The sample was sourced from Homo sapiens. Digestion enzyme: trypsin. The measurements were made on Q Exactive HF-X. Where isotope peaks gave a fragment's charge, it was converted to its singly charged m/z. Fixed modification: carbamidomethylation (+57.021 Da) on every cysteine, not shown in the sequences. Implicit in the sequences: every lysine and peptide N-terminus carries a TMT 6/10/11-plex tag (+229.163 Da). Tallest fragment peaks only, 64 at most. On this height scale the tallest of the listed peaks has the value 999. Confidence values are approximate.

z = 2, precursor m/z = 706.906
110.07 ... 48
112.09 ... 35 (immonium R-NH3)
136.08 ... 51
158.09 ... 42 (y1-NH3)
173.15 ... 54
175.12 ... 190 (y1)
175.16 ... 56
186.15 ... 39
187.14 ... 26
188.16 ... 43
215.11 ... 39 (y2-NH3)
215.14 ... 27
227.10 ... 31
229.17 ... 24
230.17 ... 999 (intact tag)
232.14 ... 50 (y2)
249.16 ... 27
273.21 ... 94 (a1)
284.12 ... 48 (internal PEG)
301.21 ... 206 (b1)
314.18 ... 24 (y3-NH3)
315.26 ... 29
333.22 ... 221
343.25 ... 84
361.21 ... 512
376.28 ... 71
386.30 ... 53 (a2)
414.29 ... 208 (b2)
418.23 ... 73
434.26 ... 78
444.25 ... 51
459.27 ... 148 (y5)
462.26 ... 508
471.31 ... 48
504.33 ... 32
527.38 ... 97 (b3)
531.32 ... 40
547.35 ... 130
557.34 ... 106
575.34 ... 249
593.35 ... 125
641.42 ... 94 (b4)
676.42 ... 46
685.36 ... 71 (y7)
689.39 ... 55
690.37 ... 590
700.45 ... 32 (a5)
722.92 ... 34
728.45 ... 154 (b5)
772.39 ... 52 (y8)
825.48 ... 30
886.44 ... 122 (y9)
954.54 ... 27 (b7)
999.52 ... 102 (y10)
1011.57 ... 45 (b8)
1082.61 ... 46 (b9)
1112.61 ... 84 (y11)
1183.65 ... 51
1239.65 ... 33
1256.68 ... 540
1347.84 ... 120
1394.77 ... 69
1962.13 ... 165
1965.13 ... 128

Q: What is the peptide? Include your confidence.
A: ALINSPEGAVGR
Estimated confidence: 99%